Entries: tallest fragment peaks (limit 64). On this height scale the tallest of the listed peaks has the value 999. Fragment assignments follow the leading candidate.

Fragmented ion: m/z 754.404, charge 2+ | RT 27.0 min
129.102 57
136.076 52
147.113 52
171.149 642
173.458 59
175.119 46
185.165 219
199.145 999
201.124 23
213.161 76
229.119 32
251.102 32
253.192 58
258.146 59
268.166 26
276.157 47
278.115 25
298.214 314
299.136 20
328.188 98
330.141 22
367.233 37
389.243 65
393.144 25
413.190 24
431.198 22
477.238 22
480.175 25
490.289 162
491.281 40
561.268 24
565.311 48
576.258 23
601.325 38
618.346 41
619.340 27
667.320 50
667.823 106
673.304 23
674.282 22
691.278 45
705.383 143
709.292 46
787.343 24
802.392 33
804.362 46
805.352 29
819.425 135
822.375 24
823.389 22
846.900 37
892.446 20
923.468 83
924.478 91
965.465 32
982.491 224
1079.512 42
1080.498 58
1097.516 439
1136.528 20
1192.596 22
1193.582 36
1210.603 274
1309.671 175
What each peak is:
147.113,y1
276.157,y2
389.243,y3
490.289,y4
618.346,y5
705.383,y6
819.425,y7
982.491,y8
1097.516,y9
1210.603,y10
1309.671,y11
199.145,b2
298.214,b3
129.102,y1-H2O
258.146,y2-H2O
601.325,y5-NH3
802.392,y7-NH3
965.465,y8-NH3
1079.512,y9-H2O
1080.498,y9-NH3
1192.596,y10-H2O
1193.582,y10-NH3
171.149,a2
185.165,int VI-CO
201.124,int ID-CO
213.161,int VI
229.119,int ID
278.115,int YN
328.188,int VID
330.141,int NSQ
393.144,int DYN
480.175,int DYNS
136.076,imm Y
Call: VVVIDYNSQTLEK
Reliability: 99%
Alternatives: nothing close
PTMs: none | Monoisotopic mass: 1506.7930 Da | Intensity explained: 80% | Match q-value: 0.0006 | Protein match: Periplasmic binding protein (HMPREF0397_1258, D5RDH3) | Position in protein: 155-167 | Species: Fusobacterium nucleatum | Stretches of unproven order: none

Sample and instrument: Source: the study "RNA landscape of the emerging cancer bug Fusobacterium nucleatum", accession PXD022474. Taxonomy: Fusobacterium nucleatum subsp. nucleatum ATCC 23726. Experimental condition: strain: ATCC 23726. The enzyme used for digestion was trypsin. These are HCD spectra acquired on Orbitrap Fusion.